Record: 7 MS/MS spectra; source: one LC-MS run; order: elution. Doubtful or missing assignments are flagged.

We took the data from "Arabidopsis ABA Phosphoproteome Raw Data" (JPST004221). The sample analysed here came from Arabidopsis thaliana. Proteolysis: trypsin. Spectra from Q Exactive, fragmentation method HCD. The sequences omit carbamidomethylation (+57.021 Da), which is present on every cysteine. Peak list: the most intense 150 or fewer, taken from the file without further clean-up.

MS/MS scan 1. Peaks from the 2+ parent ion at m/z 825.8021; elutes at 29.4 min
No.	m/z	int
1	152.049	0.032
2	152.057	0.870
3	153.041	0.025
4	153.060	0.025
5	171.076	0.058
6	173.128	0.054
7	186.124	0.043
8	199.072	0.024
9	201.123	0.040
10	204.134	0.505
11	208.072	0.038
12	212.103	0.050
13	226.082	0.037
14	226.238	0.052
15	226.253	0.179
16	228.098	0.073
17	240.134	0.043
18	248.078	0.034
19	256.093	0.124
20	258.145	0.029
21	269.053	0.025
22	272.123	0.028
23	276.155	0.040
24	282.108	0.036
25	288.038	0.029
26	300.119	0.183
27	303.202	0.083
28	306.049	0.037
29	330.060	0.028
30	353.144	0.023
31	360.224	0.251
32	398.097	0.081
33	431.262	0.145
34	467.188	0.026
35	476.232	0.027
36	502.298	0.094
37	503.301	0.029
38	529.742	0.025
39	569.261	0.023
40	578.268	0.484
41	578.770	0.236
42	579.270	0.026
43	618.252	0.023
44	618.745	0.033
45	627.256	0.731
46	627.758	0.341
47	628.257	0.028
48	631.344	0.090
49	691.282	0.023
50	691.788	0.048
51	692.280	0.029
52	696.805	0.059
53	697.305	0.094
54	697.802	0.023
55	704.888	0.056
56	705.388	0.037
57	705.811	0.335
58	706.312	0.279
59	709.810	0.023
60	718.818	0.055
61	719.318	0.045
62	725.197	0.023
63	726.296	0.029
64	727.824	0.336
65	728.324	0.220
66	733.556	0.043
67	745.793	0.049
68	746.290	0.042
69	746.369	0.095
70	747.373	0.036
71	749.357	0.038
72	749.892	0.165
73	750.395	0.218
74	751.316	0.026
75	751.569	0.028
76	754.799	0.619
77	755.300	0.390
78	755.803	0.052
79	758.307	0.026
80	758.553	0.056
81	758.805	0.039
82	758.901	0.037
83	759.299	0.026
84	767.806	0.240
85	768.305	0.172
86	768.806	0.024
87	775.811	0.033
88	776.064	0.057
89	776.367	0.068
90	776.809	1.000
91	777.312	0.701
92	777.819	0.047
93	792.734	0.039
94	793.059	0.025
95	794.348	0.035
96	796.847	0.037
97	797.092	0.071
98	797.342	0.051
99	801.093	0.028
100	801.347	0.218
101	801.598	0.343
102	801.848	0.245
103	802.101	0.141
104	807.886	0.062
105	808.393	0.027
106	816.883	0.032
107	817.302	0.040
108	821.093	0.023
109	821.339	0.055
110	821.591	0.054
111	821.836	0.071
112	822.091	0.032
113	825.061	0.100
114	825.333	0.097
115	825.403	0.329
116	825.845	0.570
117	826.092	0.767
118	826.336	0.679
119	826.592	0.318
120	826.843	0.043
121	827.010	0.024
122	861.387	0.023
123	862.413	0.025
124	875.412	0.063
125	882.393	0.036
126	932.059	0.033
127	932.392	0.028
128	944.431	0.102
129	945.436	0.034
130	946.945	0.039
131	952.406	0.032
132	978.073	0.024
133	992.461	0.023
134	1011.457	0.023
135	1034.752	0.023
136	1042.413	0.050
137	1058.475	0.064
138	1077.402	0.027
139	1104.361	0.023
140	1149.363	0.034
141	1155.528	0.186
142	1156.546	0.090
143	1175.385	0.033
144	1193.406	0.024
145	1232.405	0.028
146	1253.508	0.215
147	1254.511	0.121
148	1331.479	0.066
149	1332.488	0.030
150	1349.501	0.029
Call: TS[+79.9663]EPNS[+79.9663]EDEAAGVGK, moderate, 80%; else T[+79.9663]SEPNS[+79.9663]EDEAAGVGK, very low, 20%
The peaks do not settle the modification site.
What each peak is (first sequence): 776.809 precursor-H3PO4++, 627.256 y12++, 777.312 precursor-H3PO4++ isotope, 204.134 y2, 578.268 y12-H3PO4++, 627.758 y12++ isotope, 360.224 y4, 578.770 y12-H3PO4++ isotope, 1253.508 y12, 1155.528 y12-H3PO4, 300.119 b3-H3PO4, 431.262 y5, 1254.511 y12 isotope, 944.431 y10-H3PO4, 746.369 y8, 502.298 y6, 631.344 y7, 303.202 y3, 398.097 b3, 1058.475 y11-H3PO4, 875.412 y9, 171.076 b2-H3PO4, 212.103 internal PN, 1042.413 y10, 777.819 precursor-H3PO4++ 2nd isotope, 186.124 y2-H2O, 747.373 y8 isotope, 945.436 y10-H3PO4 isotope, 618.745 y12-NH3++, 726.296 y14-H3PO4++, 1349.501 b13-H3PO4, 503.301 y6 isotope, 628.257 y12++ 2nd isotope, 272.123 internal EAA, 579.270 y12-H3PO4++ 2nd isotope, 269.053 b2, 529.742 y11-H3PO4++, 1193.406 b11-H3PO4, 618.252 y12-H2O++

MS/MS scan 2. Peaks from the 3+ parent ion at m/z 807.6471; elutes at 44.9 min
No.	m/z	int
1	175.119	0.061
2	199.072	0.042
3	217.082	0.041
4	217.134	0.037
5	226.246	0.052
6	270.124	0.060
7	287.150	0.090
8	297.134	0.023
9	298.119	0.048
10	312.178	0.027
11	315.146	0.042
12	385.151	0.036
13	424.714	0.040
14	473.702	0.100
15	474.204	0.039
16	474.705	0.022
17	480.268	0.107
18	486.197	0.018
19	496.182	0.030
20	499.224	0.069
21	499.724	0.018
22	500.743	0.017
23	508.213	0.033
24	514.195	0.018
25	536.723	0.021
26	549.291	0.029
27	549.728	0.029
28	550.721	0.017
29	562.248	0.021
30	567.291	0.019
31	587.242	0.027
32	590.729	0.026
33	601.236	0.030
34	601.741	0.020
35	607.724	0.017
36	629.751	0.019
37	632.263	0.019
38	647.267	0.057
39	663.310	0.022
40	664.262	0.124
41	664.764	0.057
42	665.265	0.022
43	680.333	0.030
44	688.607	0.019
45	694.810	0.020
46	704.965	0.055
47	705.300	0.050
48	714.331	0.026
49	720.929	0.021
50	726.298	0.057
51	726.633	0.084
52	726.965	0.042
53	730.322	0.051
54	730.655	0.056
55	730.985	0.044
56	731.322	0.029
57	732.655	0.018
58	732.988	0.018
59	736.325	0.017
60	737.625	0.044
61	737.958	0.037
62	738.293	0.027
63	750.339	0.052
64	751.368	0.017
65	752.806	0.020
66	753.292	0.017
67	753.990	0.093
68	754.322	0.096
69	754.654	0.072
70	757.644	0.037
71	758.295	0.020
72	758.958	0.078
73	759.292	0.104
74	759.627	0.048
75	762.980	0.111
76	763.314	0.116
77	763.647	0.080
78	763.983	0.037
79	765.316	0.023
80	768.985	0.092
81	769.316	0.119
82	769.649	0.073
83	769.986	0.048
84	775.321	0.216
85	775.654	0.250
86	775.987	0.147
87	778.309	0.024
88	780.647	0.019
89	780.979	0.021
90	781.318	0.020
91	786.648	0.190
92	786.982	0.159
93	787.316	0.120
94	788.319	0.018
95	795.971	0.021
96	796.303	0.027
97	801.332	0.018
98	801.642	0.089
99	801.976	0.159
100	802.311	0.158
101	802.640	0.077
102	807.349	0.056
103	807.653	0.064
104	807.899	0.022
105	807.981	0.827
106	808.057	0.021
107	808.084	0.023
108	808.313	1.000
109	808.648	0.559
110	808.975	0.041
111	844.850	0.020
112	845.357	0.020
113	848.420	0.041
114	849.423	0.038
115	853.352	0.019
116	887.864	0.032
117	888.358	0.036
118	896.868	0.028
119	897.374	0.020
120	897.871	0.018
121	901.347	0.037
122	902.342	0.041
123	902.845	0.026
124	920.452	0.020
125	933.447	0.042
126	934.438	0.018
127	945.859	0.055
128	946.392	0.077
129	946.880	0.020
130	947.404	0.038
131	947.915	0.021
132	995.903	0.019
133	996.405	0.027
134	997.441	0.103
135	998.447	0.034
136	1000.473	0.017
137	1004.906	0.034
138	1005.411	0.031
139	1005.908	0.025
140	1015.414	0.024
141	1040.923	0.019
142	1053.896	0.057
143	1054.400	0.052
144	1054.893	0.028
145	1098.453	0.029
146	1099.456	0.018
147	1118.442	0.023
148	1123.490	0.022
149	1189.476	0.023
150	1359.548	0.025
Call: QWSESSNSTEATS[+79.9663]PAMS[+79.9663]PAHR, very high, 99%
Calculated monoisotopic mass: 2419.9141 Da | Intensity explained: 22% | Order taken from the database: Q1-W2, S3-E4, S6-S8, T9-A11, T12-S13, P14-A15, P18-A19
What each peak is: 801.976 precursor-NH3+++, 802.311 precursor-NH3+++ isotope, 480.268 y4, 473.702 y8++, 287.150 a2, 801.642 precursor-H2O+++, 802.640 precursor-NH3+++ 2nd isotope, 946.392 y8, 175.119 y1, 647.267 y5, 1053.896 y19++, 945.859 y17++, 1054.400 y19++ isotope, 298.119 b2-NH3, 315.146 b2, 902.342 y16++, 848.420 y8-H3PO4, 424.714 y8-H3PO4++, 474.204 y8++ isotope, 849.423 y8-H3PO4 isotope, 385.151 b3-NH3, 1004.906 y19-H3PO4++, 508.213 y9-H3PO4++, 1005.411 y19-H3PO4++ isotope, 680.333 y6-H3PO4, 549.291 y5-H3PO4, 896.868 y17-H3PO4++, 1054.893 y19++ 2nd isotope, 312.178 y2, 902.845 y16++ isotope, 1005.908 y19-H3PO4++ 2nd isotope, 1015.414 y9-H3PO4, 778.309 y6, 1118.442 b10-H2O, 297.134 b2-H2O, 1189.476 b11-H2O, 474.705 y8++ 2nd isotope, 897.374 y17-H3PO4++ isotope, 758.295 y13++, 853.352 y16-H3PO4++, 514.195 b4-NH3, 897.871 y17-H3PO4++ 2nd isotope, 751.368 y7-H3PO4, 607.724 y10++

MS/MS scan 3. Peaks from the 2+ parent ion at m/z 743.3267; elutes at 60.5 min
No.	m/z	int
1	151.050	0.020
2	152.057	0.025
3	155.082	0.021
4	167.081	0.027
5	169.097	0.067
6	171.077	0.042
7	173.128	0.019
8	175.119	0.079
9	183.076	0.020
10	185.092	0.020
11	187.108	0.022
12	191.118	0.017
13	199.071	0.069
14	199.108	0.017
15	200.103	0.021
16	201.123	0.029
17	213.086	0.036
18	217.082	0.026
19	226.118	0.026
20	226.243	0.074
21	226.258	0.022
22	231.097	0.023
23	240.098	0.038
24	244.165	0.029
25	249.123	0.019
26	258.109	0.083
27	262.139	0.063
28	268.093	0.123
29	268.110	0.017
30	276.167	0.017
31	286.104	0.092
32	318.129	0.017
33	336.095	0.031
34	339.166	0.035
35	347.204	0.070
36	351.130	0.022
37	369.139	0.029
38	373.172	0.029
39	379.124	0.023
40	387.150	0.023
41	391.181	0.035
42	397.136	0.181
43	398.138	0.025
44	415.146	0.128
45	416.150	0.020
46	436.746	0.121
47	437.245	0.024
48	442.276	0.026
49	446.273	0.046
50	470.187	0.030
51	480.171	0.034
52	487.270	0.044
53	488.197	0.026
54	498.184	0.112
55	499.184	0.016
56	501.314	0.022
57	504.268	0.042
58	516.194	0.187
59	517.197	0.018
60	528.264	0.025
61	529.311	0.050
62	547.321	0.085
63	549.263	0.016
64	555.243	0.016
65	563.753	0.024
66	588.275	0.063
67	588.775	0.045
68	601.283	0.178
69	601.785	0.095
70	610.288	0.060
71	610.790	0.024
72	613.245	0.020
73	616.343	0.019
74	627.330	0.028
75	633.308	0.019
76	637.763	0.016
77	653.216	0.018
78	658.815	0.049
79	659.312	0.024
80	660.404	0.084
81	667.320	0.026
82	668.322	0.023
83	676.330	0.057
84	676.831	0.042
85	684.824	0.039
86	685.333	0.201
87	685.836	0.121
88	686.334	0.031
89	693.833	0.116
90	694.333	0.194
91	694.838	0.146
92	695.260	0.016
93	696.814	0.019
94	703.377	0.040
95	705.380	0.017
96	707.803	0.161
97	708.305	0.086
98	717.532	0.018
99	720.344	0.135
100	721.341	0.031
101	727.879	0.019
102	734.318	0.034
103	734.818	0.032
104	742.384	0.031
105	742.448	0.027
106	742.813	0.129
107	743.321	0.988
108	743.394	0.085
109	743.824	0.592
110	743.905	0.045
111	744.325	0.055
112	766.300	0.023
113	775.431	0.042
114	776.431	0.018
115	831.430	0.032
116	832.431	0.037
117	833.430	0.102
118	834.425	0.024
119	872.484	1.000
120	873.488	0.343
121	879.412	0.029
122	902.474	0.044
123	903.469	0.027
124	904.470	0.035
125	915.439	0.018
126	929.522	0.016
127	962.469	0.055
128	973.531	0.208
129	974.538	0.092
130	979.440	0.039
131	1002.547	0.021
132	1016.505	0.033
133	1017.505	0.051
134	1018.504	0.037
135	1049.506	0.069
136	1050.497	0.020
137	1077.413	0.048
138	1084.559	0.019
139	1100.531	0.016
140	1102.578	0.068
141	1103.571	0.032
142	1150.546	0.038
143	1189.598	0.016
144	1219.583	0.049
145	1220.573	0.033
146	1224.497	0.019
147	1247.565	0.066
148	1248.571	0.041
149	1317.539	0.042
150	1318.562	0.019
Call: APS[+79.9663]TSEISEIEDK, high, 90%
Calculated monoisotopic mass: 1484.6284 Da | Intensity explained: 34% | Order taken from the database: D12-K13
What each peak is: 743.321 precursor++, 743.824 precursor++ isotope, 694.333 precursor-H3PO4++, 707.803 y12++, 694.838 precursor-H3PO4++ isotope, 720.344 y6, 833.430 y7, 708.305 y12++ isotope, 1049.506 y9, 169.097 b2, 262.139 y2, 610.288 y11-H3PO4++, 962.469 y8, 744.325 precursor++ 2nd isotope, 1219.583 y11-H3PO4, 658.815 y12-H3PO4++, 1317.539 y11, 504.268 y4, 1150.546 y10, 339.166 b4-H3PO4, 391.181 y3, 734.318 precursor-H2O++, 734.818 precursor-H2O++ isotope, 336.095 b3, 721.341 y6 isotope, 373.172 y3-H2O, 834.425 y7 isotope, 610.790 y11-H3PO4++ isotope, 659.312 y12-H3PO4++ isotope, 766.300 b7, 1224.497 b11, 633.308 y5, 653.216 b6, 318.129 internal TSE, 695.260 internal PS[+79.9663]TSEI, 555.243 b6-H3PO4

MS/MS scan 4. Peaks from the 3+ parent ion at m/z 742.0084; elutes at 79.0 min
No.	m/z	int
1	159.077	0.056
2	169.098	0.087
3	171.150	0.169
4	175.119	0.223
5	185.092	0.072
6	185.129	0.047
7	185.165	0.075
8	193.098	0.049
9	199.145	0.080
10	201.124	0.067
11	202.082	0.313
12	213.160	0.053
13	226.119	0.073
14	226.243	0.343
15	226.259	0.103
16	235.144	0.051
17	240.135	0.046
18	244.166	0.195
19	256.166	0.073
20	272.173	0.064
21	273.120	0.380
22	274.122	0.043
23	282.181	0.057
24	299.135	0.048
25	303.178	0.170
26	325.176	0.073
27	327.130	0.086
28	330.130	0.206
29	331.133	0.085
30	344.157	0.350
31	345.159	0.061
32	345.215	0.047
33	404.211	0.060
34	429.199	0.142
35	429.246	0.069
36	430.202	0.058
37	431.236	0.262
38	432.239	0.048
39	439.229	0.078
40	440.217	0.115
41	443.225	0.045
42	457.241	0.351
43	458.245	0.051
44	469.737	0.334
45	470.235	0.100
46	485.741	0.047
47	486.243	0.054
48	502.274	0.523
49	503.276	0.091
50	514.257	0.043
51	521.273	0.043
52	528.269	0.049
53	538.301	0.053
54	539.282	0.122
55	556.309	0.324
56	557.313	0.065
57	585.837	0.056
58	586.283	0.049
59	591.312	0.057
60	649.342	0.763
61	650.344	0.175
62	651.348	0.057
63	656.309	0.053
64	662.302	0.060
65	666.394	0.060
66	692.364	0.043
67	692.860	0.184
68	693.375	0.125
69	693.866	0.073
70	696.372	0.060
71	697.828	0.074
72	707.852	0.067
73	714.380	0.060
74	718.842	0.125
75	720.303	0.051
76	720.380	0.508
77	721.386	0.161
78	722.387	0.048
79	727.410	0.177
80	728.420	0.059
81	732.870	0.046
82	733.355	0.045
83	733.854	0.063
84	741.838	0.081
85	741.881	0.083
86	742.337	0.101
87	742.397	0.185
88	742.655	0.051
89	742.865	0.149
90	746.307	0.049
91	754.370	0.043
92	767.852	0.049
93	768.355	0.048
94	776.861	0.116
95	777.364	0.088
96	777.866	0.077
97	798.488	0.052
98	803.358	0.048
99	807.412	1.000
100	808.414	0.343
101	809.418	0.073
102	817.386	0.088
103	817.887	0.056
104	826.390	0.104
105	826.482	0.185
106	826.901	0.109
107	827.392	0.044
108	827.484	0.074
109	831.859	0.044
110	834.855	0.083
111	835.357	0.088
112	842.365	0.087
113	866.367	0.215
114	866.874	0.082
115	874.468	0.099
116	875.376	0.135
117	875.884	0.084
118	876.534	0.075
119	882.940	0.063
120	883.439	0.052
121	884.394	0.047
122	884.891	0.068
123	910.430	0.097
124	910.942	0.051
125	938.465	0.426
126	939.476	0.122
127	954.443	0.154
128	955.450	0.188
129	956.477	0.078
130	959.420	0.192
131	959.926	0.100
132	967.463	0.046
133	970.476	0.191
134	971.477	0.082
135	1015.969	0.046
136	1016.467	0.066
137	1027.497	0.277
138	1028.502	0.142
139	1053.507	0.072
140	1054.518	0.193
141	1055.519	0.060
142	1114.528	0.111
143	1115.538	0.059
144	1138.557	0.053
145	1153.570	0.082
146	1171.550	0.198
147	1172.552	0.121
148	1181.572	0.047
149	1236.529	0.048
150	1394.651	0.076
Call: SNAALVSATS[+79.9663]AGSGYSAFAQQR, high, 85%; else SNAALVSAT[+79.9663]SAGSGYSAFAQQR, very low, 10%
The peaks do not settle the modification site.
Calculated monoisotopic mass: 2222.9957 Da | Intensity explained: 52% | Order taken from the database: S1-N2, S7-A8, T9-A11
What each peak is (first sequence): 807.412 y7, 649.342 y5, 502.274 y4, 720.380 y6, 273.120 b3, 457.241 b5, 344.157 b4, 808.414 y7 isotope, 556.309 b6, 202.082 b2, 1027.497 y9, 431.236 y3, 175.119 y1, 1171.550 y11, 970.476 y8, 650.344 y5 isotope, 303.178 y2, 721.386 y6 isotope, 1028.502 y9 isotope, 875.376 y17-H2O++, 539.282 b6-NH3, 1172.552 y11 isotope, 440.217 b5-NH3, 1114.528 y10, 503.276 y4 isotope, 835.357 y16++ isotope, 327.130 b4-NH3, 875.884 y17-H2O++ isotope, 834.855 y16++, 971.477 y8 isotope, 439.229 b5-H2O, 185.165 internal LV-CO, 809.418 y7 2nd isotope, 256.166 internal AAL, 325.176 y5++, 429.246 a5, 884.891 y17++ isotope, 557.313 b6 isotope, 345.159 b4 isotope, 714.380 b8, 696.372 b8-H2O, 404.211 y7++, 1115.538 y10 isotope, 651.348 y5 2nd isotope, 159.077 internal SA, 486.243 y8++ isotope, 656.309 y13-H3PO4++, 213.160 internal LV, 538.301 b6-H2O, 458.245 b5 isotope, 586.283 y11++, 1236.529 b14-H2O, 722.387 y6 2nd isotope, 432.239 y3 isotope, 185.129 internal AL, 485.741 y8++, 884.394 y17++, 514.257 y9++, 274.122 b3 isotope

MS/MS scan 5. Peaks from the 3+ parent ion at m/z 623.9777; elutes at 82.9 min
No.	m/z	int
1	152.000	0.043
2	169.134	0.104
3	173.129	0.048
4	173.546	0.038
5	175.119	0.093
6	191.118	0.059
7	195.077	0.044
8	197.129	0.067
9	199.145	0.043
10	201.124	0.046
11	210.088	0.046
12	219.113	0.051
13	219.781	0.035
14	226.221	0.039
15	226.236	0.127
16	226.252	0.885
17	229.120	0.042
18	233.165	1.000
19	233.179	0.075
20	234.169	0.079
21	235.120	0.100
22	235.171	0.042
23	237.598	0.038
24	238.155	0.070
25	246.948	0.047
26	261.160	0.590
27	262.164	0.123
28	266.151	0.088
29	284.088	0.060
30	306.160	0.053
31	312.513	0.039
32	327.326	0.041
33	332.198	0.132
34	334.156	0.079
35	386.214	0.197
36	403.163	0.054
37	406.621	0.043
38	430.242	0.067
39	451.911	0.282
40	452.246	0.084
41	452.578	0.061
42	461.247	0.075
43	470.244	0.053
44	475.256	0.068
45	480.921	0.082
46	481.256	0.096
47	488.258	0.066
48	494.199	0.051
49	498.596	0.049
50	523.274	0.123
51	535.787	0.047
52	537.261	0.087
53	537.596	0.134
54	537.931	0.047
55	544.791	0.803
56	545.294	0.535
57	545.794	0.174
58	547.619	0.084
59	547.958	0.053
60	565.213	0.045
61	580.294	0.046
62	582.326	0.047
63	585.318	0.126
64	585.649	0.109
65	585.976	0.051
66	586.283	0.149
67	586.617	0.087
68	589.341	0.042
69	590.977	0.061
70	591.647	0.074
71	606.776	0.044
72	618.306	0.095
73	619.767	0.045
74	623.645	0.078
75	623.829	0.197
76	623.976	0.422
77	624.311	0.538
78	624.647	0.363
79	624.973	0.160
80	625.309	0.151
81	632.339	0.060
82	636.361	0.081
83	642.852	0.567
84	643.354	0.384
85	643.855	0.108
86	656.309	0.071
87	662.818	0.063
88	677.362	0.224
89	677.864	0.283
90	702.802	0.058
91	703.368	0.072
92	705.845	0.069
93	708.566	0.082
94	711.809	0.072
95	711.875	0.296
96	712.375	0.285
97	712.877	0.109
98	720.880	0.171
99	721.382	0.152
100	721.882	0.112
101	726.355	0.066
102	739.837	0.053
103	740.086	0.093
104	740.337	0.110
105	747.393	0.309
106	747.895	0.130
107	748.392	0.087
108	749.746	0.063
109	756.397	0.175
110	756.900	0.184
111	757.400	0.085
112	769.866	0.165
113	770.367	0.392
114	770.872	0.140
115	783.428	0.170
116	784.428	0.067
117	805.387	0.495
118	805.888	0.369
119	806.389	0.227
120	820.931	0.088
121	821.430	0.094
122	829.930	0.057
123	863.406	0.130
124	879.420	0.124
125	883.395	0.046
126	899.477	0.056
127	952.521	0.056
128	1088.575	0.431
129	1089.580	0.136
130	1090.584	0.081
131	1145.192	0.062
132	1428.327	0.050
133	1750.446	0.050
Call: LFASS[+79.9663]PVPAHFLHPNR, very high, 99%
Calculated monoisotopic mass: 1868.9087 Da | Intensity explained: 58% | Order taken from the database: P6-V7, P8-H10, P14-N15
What each peak is: 233.165 a2, 544.791 y9++, 261.160 b2, 642.852 y11++, 624.311 precursor+++ isotope, 545.294 y9++ isotope, 805.387 y14++, 1088.575 y9, 623.976 precursor+++, 643.354 y11++ isotope, 805.888 y14++ isotope, 624.647 precursor+++ 2nd isotope, 677.864 y12-H3PO4++ isotope, 806.389 y14++ 2nd isotope, 677.362 y12-H3PO4++, 386.214 y3, 756.900 y14-H3PO4++ isotope, 756.397 y14-H3PO4++, 545.794 y9++ 2nd isotope, 720.880 y13-H3PO4++, 783.428 y6, 769.866 y13++, 721.382 y13-H3PO4++ isotope, 586.283 y15+++, 1089.580 y9 isotope, 537.596 y14+++ isotope, 332.198 b3, 262.164 b2 isotope, 523.274 y4, 721.882 y13-H3PO4++ 2nd isotope, 643.855 y11++ 2nd isotope, 169.134 internal PV-CO, 235.120 internal HP, 618.306 precursor-NH3+++, 175.119 y1, 537.261 y14+++, 586.617 y15+++ isotope, 757.400 y14-H3PO4++ 2nd isotope, 1090.584 y9 2nd isotope, 636.361 y5, 234.169 a2 isotope, 703.368 internal PAHFLH, 784.428 y6 isotope, 197.129 internal PV, 726.355 y12++, 191.118 internal FA-CO, 829.930 y15-H3PO4++, 219.113 internal FA, 537.931 y14+++ 2nd isotope

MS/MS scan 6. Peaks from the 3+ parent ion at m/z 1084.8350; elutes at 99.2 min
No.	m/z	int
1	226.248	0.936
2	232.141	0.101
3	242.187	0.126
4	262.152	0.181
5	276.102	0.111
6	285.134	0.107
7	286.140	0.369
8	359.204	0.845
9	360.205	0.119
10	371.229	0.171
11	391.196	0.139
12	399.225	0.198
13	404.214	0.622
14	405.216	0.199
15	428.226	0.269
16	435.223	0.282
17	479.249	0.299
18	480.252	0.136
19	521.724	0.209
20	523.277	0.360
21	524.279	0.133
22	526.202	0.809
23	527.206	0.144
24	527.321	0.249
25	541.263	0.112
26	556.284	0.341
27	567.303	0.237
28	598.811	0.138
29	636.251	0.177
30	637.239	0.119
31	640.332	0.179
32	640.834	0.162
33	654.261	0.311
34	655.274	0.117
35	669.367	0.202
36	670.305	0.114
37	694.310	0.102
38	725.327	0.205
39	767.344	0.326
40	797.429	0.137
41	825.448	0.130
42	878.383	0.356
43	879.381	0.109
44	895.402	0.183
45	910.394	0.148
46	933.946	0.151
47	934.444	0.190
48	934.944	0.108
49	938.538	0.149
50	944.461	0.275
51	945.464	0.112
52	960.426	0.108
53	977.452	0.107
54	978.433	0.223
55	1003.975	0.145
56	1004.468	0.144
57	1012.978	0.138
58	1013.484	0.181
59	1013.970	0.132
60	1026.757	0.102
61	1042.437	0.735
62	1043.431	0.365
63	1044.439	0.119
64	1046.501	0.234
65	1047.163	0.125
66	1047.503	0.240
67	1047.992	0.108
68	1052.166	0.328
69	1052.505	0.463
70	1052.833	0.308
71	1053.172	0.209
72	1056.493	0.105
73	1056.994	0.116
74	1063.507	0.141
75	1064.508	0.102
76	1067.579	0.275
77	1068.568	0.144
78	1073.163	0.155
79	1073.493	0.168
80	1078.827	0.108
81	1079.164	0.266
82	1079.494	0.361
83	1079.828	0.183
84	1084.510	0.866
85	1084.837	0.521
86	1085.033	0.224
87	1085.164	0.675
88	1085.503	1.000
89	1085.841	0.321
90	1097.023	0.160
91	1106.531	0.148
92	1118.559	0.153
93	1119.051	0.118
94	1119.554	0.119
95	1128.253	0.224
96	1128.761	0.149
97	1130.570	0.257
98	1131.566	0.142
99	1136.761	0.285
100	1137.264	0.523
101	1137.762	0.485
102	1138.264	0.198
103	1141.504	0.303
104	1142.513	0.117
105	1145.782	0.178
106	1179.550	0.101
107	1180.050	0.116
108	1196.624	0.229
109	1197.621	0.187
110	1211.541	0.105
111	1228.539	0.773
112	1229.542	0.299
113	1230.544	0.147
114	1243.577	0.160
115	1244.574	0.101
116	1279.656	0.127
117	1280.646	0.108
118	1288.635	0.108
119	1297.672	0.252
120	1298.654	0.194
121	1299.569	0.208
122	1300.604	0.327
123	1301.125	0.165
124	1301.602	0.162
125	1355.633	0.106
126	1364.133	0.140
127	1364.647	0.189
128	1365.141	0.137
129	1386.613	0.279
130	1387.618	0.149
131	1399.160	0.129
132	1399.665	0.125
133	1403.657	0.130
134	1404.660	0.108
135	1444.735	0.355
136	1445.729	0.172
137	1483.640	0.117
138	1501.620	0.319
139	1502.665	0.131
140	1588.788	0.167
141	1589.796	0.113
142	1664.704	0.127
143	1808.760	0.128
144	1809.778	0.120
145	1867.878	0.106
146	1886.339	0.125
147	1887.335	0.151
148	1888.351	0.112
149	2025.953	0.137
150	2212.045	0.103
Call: LGDLKPSNLEETFGSYDSASVM[+15.9949]QLQS[+79.9663]PSR, high, 95%
Calculated monoisotopic mass: 3251.4694 Da | Intensity explained: 64% | Order taken from the database: L1-D3, P6-N8, G14-S15, S28-R29
What each peak is: 1085.503 precursor+++ 2nd isotope, 359.204 y3, 526.202 y4, 1228.539 y10, 1042.437 y8, 1085.164 precursor+++ isotope, 1084.837 precursor+++, 1052.505 precursor-H3PO4+++ isotope, 286.140 b3, 1043.431 y8 isotope, 1079.494 precursor-NH3+++ isotope, 878.383 y7-NH3, 1444.735 b13, 556.284 y5-H3PO4, 1052.166 precursor-H3PO4+++, 767.344 y6, 1085.841 precursor+++ 3rd isotope, 1501.620 y13, 654.261 y5, 1052.833 precursor-H3PO4+++ 2nd isotope, 1141.504 y9, 1229.542 y10 isotope, 1386.613 y12, 944.461 y8-H3PO4, 1067.579 b10, 428.226 y4-H3PO4, 1079.164 precursor-NH3+++, 1130.570 y10-H3PO4, 1297.672 b12, 527.321 b5, 1196.624 b11, 1053.172 precursor-H3PO4+++ 3rd isotope, 521.724 y8++, 1299.569 y11, 669.367 y6-H3PO4, 399.225 b4, 934.444 b17++ isotope, 1197.621 b11 isotope, 895.402 y7, 1079.828 precursor-NH3+++ 2nd isotope, 262.152 y2, 1013.484 b19++ isotope, 640.332 b12-H2O++, 636.251 y5-H2O, 1445.729 b13 isotope, 371.229 a4, 1588.788 b15, 640.834 b12-H2O++ isotope, 1097.023 b21-H2O++, 1243.577 b23++, 933.946 b17++, 938.538 b9, 1387.618 y12 isotope, 1230.544 y10 2nd isotope, 1003.975 b19-H2O++, 527.206 y4 isotope, 1004.468 b19-H2O++ isotope, 1131.566 y10-H3PO4 isotope, 1364.133 b25++, 598.811 b11++, 1012.978 b19++, 797.429 y7-H3PO4, 825.448 b8, 1403.657 y13-H3PO4, 1808.760 y16, 1279.656 b12-H2O, 1664.704 y14, 242.187 internal LK, 1809.778 y16 isotope, 1044.439 y8 2nd isotope, 637.239 y5-NH3, 360.205 y3 isotope, 1483.640 y13-H2O, 1142.513 y9 isotope, 1180.050 b22++ isotope, 1056.994 b20++ isotope, 670.305 internal PSNLEE, 1589.796 b15 isotope, 541.263 internal PSNLE, 945.464 y8-H3PO4 isotope, 276.102 internal M[+15.9949]Q, 879.381 y7-NH3 isotope, 934.944 b17++ 2nd isotope, 1078.827 precursor-H2O+++, 1288.635 y12-H3PO4, 1047.992 b20-NH3++, 1404.660 y13-H3PO4 isotope, 977.452 b18++, 1355.633 b25-NH3++, 1056.493 b20++, 1179.550 b22++

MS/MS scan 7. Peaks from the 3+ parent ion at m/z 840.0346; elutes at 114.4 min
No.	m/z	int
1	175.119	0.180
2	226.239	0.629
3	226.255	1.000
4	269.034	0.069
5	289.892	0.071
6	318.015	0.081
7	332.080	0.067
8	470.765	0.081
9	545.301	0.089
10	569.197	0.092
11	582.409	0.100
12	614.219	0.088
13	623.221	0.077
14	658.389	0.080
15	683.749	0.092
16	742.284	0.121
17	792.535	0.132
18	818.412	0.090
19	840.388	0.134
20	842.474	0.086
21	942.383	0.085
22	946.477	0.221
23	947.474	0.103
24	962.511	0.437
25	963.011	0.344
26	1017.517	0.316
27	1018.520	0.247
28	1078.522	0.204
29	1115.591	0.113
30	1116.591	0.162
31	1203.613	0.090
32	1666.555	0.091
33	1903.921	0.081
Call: TTS[+79.9663]M[+15.9949]EDPDGTLASVAQCIEQLR, very low, 30%; else TTSM[+15.9949]EDPDGT[+79.9663]LASVAQCIEQLR, very low, 20%; else T[+79.9663]TSM[+15.9949]EDPDGTLASVAQCIEQLR, very low, 20%; else TT[+79.9663]SM[+15.9949]EDPDGTLASVAQCIEQLR, very low, 15%
The peaks do not settle the modification site.
What each peak is (first sequence): 1017.517 y8, 1018.520 y8 isotope, 946.477 y7, 175.119 y1, 1116.591 y9, 947.474 y7 isotope, 818.412 y6, 1203.613 y10, 545.301 y4, 658.389 y5